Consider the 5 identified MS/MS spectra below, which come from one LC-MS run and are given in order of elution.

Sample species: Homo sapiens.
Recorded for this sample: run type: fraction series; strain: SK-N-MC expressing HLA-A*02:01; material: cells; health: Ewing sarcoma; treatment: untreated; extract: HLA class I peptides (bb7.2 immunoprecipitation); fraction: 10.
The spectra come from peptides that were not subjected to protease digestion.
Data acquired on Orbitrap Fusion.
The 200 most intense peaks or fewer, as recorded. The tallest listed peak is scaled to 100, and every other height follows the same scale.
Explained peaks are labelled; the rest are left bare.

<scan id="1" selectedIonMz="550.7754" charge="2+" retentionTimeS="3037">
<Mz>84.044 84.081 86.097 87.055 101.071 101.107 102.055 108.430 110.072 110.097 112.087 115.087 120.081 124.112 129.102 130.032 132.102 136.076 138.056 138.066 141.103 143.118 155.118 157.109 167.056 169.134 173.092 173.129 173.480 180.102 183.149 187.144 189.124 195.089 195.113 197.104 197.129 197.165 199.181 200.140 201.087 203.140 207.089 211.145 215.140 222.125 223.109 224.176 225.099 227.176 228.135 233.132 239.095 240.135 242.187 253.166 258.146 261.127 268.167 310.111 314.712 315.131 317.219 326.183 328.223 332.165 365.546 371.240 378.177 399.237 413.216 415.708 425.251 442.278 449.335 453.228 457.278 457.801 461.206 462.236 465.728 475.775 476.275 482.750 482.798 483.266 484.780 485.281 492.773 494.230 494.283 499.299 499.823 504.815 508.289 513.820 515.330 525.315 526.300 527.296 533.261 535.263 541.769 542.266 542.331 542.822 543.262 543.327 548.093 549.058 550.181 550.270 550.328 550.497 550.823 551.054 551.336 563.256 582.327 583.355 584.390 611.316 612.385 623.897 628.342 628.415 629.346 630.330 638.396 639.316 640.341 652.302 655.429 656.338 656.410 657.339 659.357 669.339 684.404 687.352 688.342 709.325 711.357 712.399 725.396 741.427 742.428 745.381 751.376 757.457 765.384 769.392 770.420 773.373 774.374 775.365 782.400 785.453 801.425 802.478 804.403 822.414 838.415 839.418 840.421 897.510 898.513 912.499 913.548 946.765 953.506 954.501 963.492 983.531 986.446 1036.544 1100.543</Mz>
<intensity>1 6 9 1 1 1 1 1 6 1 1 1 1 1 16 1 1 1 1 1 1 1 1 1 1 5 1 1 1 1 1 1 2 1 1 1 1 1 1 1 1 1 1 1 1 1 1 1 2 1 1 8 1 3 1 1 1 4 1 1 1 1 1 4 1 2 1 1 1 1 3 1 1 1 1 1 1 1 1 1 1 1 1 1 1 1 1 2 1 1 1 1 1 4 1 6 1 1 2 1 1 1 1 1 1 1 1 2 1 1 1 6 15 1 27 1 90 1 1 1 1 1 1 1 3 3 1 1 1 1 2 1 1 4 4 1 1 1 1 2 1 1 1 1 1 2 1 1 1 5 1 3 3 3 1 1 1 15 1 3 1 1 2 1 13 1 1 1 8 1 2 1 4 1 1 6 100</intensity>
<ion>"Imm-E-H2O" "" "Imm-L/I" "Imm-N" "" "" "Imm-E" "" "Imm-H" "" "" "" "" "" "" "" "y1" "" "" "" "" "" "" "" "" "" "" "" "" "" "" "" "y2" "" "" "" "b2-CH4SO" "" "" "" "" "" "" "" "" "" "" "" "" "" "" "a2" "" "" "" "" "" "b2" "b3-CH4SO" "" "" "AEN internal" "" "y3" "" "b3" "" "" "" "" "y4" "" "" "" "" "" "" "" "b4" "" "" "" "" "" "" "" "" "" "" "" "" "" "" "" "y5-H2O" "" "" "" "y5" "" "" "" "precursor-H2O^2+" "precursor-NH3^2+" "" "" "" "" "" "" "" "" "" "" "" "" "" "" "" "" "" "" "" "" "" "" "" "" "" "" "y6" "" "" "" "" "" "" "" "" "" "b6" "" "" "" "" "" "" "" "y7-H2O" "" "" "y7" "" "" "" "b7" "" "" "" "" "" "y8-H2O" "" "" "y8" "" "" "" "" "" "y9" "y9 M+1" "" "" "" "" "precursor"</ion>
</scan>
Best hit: M(+15.99)LAENISHGL
How sure: 0.99

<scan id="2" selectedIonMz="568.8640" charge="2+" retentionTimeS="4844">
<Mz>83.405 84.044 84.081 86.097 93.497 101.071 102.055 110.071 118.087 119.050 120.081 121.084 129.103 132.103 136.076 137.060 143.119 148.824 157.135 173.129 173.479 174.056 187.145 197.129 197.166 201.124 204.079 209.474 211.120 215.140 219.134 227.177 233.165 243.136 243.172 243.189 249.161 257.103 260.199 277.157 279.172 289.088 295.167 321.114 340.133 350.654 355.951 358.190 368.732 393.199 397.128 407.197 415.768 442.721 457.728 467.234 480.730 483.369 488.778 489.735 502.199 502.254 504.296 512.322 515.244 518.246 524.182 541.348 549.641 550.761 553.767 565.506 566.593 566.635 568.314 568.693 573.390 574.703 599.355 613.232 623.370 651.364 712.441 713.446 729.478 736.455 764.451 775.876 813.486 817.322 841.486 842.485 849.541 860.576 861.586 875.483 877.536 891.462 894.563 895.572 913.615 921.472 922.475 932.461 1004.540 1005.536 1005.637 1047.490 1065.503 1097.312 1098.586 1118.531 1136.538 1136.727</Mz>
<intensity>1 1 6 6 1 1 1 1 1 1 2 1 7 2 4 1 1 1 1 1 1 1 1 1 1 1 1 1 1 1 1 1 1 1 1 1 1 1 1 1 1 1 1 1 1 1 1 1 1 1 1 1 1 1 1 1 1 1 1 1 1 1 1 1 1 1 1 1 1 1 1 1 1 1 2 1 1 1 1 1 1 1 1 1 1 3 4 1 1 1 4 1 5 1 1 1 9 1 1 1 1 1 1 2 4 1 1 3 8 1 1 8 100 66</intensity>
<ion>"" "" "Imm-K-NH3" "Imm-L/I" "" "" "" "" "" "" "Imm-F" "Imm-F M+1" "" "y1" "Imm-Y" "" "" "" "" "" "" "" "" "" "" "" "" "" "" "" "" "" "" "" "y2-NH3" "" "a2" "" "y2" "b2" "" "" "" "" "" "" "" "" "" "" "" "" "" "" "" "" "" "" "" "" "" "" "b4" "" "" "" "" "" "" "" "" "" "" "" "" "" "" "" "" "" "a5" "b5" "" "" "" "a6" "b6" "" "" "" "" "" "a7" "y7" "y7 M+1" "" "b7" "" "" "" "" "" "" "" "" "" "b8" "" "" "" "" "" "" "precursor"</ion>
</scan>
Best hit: YLARFLIKL
How sure: 0.90

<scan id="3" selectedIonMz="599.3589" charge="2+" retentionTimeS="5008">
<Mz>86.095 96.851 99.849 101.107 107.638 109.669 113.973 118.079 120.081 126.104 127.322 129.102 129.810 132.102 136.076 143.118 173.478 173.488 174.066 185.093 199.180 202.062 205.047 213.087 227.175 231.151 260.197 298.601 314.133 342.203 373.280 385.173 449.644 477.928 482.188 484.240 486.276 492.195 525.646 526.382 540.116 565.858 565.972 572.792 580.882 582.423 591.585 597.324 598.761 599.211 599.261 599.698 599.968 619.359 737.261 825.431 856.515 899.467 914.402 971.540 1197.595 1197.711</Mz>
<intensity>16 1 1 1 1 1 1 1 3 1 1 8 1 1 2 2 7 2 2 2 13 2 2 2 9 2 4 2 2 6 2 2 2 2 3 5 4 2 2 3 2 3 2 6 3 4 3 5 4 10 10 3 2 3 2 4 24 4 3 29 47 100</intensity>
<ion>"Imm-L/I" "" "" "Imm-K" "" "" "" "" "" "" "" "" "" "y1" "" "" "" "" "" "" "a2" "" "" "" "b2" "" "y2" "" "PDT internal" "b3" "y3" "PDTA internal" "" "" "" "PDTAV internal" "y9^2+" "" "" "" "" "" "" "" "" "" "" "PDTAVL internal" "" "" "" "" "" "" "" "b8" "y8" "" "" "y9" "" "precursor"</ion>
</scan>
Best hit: LLDPDTAVLKL
How sure: 0.99

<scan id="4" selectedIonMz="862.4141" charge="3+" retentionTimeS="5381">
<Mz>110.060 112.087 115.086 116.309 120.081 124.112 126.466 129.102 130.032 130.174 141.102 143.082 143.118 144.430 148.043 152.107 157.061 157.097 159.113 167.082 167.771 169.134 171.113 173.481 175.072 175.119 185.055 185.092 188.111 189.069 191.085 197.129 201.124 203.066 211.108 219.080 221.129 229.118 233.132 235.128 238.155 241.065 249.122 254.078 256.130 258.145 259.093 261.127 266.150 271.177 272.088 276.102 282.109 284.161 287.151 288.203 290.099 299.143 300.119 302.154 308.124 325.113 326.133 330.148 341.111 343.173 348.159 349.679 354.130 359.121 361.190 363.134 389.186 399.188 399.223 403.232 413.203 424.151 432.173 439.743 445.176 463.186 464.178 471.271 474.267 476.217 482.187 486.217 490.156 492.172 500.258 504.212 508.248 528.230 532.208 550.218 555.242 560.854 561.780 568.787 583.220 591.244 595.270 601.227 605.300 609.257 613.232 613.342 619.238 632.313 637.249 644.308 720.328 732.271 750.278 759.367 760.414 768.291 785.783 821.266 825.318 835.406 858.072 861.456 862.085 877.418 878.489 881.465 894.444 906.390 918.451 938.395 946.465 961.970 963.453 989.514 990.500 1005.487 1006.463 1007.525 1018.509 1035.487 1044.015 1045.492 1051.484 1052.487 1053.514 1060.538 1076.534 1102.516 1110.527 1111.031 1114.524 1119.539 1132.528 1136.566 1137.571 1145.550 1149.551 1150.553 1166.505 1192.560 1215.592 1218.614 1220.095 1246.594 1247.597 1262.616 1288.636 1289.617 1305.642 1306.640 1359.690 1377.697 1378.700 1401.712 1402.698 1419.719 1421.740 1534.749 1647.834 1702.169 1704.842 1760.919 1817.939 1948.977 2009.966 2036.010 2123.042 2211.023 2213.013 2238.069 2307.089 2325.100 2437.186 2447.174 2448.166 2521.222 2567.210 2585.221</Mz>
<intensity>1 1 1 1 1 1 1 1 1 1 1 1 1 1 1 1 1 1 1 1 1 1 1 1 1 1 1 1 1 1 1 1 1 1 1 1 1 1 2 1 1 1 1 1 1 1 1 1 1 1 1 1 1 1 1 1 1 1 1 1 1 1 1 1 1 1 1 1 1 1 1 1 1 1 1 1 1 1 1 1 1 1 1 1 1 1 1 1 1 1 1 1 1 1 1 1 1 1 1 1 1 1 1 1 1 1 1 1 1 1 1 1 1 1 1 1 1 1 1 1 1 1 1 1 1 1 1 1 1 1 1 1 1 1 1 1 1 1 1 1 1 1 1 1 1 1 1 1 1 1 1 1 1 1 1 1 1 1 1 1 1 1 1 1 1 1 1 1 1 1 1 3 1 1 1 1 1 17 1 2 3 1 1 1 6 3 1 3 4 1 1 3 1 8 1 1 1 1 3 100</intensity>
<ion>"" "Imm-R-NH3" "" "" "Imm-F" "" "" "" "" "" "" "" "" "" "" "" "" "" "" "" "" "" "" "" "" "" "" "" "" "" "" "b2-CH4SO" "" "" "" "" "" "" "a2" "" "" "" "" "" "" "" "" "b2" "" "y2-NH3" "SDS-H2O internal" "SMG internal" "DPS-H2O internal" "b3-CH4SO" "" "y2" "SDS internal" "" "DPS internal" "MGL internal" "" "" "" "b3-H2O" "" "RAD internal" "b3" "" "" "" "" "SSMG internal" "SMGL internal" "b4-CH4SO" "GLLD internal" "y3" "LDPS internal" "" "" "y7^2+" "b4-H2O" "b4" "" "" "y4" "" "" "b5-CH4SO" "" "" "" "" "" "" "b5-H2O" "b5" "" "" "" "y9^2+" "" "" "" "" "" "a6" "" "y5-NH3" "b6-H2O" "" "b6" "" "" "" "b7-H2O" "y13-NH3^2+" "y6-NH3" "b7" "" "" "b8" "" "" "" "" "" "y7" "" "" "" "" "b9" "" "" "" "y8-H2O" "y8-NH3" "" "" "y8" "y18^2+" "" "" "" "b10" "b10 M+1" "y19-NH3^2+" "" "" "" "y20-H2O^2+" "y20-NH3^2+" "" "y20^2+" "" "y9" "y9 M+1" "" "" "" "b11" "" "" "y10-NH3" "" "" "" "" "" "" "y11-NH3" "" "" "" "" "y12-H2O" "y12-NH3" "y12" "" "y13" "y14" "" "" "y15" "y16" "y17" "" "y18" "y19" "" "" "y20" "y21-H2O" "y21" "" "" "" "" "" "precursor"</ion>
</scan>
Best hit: M(+15.99)LSDSSMGLLDPSVEETFRADRL
How sure: 0.90

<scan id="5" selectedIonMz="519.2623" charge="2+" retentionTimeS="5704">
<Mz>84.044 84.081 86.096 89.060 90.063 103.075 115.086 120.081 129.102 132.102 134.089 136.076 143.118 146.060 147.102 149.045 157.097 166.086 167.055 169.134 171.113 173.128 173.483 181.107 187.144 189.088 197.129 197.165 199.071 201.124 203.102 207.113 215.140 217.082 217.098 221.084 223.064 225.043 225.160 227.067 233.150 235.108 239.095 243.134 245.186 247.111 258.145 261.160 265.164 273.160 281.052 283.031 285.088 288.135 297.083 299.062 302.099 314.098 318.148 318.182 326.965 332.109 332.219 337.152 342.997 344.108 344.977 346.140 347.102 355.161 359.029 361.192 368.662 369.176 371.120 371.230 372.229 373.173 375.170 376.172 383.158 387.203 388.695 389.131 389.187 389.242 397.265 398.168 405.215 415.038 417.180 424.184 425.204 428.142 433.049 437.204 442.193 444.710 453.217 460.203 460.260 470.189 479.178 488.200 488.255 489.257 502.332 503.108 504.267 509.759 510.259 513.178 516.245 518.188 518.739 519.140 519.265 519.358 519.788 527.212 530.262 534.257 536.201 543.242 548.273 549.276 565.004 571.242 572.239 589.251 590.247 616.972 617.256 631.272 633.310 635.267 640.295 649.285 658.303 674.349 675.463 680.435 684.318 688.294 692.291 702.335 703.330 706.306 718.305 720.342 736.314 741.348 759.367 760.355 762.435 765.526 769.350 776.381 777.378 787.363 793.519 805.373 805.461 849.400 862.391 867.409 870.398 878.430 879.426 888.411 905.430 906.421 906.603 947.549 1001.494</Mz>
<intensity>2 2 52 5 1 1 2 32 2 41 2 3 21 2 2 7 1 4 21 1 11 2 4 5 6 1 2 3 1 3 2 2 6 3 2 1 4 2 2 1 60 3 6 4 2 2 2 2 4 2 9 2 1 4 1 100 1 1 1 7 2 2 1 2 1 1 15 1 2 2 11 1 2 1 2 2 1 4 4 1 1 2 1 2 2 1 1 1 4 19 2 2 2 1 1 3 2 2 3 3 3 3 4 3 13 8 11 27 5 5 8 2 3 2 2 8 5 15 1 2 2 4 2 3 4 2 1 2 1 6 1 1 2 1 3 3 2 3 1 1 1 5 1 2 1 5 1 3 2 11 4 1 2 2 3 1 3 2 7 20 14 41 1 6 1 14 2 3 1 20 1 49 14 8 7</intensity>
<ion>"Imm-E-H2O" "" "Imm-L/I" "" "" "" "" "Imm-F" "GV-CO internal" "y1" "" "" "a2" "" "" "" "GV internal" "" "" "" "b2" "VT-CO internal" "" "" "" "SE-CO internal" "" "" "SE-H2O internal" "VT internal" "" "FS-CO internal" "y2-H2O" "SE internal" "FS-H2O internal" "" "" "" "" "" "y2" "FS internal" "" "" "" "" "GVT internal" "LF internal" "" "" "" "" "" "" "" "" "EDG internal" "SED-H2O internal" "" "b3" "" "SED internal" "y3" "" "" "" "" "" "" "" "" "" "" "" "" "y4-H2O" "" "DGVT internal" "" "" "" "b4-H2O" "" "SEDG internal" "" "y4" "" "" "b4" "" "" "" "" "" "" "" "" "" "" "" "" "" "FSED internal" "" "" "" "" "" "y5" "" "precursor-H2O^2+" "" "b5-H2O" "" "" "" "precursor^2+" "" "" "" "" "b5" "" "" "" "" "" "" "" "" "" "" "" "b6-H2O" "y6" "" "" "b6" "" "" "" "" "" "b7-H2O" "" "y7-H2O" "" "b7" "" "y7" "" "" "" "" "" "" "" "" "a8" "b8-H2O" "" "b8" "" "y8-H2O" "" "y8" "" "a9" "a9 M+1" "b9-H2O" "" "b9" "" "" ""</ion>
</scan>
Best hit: GLFSEDGVTL
How sure: 0.99